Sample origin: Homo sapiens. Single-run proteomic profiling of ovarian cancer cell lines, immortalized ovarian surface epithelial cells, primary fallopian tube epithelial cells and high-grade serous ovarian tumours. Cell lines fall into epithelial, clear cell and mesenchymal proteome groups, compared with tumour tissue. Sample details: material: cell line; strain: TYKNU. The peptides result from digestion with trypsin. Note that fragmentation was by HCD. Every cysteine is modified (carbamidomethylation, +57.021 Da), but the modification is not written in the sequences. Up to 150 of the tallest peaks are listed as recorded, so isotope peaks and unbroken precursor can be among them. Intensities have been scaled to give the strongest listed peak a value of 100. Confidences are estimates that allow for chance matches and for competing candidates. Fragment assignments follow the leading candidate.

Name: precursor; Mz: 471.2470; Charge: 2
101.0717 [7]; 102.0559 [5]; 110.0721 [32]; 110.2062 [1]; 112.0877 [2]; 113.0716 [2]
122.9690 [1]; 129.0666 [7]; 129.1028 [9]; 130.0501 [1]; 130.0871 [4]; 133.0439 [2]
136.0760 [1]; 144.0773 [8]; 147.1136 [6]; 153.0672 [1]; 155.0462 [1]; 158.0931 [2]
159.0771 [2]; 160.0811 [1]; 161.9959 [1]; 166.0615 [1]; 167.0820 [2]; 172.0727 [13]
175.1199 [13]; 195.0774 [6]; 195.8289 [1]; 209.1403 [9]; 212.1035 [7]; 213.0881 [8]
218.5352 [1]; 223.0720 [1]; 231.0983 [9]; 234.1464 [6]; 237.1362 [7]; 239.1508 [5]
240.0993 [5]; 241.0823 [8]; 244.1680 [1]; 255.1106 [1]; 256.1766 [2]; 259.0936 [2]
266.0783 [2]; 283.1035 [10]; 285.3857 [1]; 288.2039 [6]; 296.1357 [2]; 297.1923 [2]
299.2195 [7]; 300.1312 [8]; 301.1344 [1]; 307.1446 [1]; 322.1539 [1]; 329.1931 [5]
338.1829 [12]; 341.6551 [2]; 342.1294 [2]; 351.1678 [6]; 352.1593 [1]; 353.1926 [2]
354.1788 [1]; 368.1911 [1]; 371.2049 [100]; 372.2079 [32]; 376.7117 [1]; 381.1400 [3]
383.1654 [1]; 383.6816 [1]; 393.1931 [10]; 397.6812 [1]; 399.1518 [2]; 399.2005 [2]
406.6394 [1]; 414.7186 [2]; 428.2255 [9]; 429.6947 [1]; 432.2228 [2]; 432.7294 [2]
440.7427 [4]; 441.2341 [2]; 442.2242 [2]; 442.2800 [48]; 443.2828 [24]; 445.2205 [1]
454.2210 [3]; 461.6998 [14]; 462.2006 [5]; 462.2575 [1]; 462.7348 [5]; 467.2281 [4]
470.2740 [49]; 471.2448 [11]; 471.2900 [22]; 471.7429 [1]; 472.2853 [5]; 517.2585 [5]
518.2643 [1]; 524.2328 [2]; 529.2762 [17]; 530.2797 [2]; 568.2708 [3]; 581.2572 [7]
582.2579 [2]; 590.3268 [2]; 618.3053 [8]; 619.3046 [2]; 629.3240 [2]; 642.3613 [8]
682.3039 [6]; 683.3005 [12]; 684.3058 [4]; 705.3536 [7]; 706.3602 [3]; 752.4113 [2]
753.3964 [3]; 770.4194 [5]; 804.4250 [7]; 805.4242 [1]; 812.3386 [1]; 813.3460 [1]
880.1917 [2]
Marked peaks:
Imm-Q	101.0717
Imm-H	110.0721
y1-H2O	129.1028
y1-NH3	130.0871
a1	144.0773
y1	147.1136
int(TG)	159.0771
b1	172.0727
y2	234.1464
b2-NH3	283.1035
int(TGH)	296.1357
b2	300.1312
b2 13C	301.1344
y3-H2O	353.1926
y3-NH3	354.1788
y3	371.2049
y3 13C	372.2079
y7-H2O++	376.7117
y4	428.2255
parent-NH3++	462.7348
parent++	471.2448
parent++ 13C	471.7429
y5	529.2762
y5 13C	530.2797
y6	642.3613
y7-H2O	752.4113
y7-NH3	753.3964
y7	770.4194
Interpretation: (carb)-QQLTGHSK
How sure: firm
Next best: none found
Formula: C38H64N14O14
Calculated monoisotopic mass: 940.4726 Da
Precursor error: +7.2 ppm
Share of listed intensity explained: 40%
Bond coverage: 7 of 7
Protein's organism: Homo sapiens
Measured neutral mass: 940.479 Da
Order taken from the database: none